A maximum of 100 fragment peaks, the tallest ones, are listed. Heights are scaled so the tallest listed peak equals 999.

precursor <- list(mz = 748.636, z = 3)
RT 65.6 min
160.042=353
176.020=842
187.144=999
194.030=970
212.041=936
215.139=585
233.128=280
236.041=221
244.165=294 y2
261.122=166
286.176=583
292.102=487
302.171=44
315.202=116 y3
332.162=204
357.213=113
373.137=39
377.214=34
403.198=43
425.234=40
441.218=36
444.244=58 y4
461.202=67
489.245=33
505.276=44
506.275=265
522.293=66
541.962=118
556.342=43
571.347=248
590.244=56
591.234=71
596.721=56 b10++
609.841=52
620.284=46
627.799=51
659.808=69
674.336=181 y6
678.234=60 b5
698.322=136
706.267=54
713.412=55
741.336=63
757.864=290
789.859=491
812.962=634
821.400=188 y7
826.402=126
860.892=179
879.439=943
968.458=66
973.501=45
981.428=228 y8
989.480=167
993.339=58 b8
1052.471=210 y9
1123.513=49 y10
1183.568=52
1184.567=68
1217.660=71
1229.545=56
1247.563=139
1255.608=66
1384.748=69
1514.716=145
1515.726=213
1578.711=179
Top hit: (carb)-DKC(cam)C(cam)AAEDQAAC(cam)FTEEAPK
How sure: 20%
Also possible: DK(carb)C(cam)C(cam)AAEDQAAC(cam)FTEEAPK [5%]; something else [75%]
Same sequence; the site is what is uncertain.

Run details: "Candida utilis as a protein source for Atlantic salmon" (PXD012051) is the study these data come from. The biological source of the sample is Salmo salar. The sample: material: blood plasma. Digest: trypsin. Instrument | Q Exactive.